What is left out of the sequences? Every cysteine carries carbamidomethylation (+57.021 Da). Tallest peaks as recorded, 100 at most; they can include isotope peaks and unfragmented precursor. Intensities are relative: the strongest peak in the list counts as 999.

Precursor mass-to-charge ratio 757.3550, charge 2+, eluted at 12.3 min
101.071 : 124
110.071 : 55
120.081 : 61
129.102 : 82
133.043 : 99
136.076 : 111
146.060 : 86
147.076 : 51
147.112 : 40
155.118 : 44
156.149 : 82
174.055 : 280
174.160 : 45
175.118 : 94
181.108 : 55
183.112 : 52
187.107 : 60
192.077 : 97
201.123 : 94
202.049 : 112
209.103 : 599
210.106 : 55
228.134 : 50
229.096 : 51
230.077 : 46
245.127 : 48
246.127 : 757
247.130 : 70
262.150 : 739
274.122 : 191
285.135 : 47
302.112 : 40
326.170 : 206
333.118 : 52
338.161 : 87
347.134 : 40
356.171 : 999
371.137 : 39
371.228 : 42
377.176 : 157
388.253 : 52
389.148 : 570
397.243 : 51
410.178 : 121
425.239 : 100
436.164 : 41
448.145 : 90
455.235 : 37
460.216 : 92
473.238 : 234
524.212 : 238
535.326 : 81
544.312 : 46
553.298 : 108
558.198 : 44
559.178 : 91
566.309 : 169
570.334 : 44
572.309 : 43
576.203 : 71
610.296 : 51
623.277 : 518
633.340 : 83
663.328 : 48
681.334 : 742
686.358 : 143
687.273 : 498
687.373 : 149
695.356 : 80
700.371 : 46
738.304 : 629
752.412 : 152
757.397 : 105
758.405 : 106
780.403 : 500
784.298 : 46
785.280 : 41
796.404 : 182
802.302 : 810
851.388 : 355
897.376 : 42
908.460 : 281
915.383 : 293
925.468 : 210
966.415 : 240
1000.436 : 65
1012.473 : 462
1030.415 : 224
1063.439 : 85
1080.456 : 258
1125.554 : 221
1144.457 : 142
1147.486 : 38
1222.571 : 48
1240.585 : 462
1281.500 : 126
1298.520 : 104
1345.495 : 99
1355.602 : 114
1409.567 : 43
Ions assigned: 147.112 -> y1, 388.253 -> y3, 535.326 -> y4, 695.356 -> y5, 796.404 -> y6, 1012.473 -> y8, 1125.554 -> y9, 1240.585 -> y10, 274.122 -> b2, 389.148 -> b3, 129.102 -> y1-H2O, 371.228 -> y3-NH3, 1222.571 -> y10-H2O, 371.137 -> b3-H2O, 133.043 -> a1, 246.127 -> a2, 436.164 -> int. CFQ, 101.071 -> immonium Q, 120.081 -> immonium F, 247.130 -> a2 iso1
Possible peptides:
1. CLDLSETCFQLK, probability 0.99
Modifications: only the fixed ones
Chemical formula: C64H104N16O22S2
Theoretical neutral mass: 1512.6953 Da
Backbone bonds with an ion: 8 of 11
Precursor neutral mass: 1512.695 Da

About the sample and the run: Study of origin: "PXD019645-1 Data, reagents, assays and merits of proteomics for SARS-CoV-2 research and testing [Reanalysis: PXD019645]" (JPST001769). Digestion protease: trypsin. Measurements were performed with Orbitrap Fusion Lumos as the instrument.